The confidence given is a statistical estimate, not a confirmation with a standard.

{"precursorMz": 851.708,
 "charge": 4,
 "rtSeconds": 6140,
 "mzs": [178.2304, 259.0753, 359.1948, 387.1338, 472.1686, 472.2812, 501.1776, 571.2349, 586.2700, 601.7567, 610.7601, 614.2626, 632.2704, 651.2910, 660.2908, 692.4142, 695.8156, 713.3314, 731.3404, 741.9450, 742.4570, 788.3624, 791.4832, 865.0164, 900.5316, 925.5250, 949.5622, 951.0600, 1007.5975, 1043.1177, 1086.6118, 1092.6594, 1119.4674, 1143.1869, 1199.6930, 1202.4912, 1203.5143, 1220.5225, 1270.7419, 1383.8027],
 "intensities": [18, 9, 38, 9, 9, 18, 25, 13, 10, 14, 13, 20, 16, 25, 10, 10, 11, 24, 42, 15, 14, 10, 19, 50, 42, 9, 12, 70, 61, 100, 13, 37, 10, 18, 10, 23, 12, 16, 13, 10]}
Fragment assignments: 359.1948 = y3 +PDK; 472.2812 = y4 +L; 949.5622 = y9; 1086.6118 = y10 +H; 1199.6930 = y11 +L; 1270.7419 = y12 +A; 1383.8027 = y13 +I; 692.4142 = y13(2+); 741.9450 = y14(2+) +V; 791.4832 = y15(2+) +V; 865.0164 = y16(2+) +F; 900.5316 = y17(2+) +A; 951.0600 = y18(2+) +T; 1007.5975 = y19(2+) +L; 1043.1177 = y20(2+) +A; 1092.6594 = y21(2+) +V; 1143.1869 = y22(2+) +T; 632.2704 = b6; 731.3404 = b7 +V; 788.3624 = b8 +G; 1119.4674 = b11 +SDE; 1220.5225 = b12 +T; 259.0753 = b2-18; 387.1338 = b3-18; 501.1776 = b5-18; 614.2626 = b6-18; 713.3314 = b7-18; 1202.4912 = b12-18; 1203.5143 = b12-17
Best match: EM(ox)QGGLVGSDETVALTAFVVIALHHGLAVLPDK [high, 99%]
Modified residues: oxidation on M2
Explained intensity: 84%
Bond coverage: 19 of 32
Observed mass: 3402.803 Da
Order taken from the database: E1-L6, S9-E11, H25-V29, P31-K33

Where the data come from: The proteins had been digested by trypsin. Instrument: Orbitrap Fusion Lumos, HCD.